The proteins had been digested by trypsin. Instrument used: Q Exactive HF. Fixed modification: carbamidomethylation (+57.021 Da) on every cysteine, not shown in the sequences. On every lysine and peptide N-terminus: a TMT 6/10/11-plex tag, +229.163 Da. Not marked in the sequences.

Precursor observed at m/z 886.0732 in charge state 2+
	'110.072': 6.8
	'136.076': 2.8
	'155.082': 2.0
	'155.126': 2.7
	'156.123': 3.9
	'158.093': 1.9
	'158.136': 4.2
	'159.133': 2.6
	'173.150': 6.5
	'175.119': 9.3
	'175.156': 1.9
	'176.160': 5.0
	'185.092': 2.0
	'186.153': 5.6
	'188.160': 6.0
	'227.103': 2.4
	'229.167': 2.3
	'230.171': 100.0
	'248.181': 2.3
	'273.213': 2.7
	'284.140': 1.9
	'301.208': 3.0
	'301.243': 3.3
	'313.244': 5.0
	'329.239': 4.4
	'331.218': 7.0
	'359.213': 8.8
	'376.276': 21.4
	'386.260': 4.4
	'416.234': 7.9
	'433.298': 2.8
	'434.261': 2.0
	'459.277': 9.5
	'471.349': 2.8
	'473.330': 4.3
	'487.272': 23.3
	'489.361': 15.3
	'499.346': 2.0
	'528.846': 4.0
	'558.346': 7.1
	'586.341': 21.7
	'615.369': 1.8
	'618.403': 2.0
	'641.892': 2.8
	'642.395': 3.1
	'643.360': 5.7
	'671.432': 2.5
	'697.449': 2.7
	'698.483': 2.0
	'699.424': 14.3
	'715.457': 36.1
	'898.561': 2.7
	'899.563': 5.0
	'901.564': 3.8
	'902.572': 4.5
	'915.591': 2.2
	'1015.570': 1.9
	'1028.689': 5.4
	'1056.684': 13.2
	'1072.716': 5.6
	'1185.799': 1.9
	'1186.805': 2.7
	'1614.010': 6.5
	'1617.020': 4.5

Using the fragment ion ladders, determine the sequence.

From precursor m/z 886.0732 and charge 2+, the neutral mass comes to 1770.132 Da.

y series from the C-terminal end, starting value H2O + H+ (19.018):
y1 376.276: +357.258 = K(+229.16)
y2 489.361: +113.085 = L/I
y3 618.403: +129.042 = E
y4 715.457: +97.054 = P
y5 1072.716: +357.259 = K(+229.16)
y6 1185.799: +113.083 = L/I
From the final y ion to the full peptide (MH+): 585.34 = residues not identified by this step

b ladder, starting at 1.007 for a proton, read from the N-terminus:
b1 359.213: +358.206 = E with the terminal +229.16
b2 416.234: +57.021 = G
b3 487.272: +71.038 = A
b4 586.341: +99.069 = V
b5 699.424: +113.083 = L/I
b6 1056.684: +357.260 = K(+229.16)

This spectrum was matched to EGAVLKPELK, which has a computed mass of 1770.122 Da. Note that the steps do not separate L from I.

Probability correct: 99%
Peaks accounted for: internal-PE (227.103), cleaved tag (230.171), a1+ (331.218), b1+ (359.213), y1+ (376.276), b2+ (416.234), a3+ (459.277), y2-H2O+ (471.349), b3+ (487.272), y2+ (489.361), b6++ (528.846), a4+ (558.346), b4+ (586.341), y3+ (618.403), b8++ (641.892), b8++ isotope (642.395), a5+ (671.432), y4-H2O+ (697.449), b5+ (699.424), y4+ (715.457), a6+ (1028.689), b6+ (1056.684), y5+ (1072.716), y6+ (1185.799), y6+ isotope (1186.805)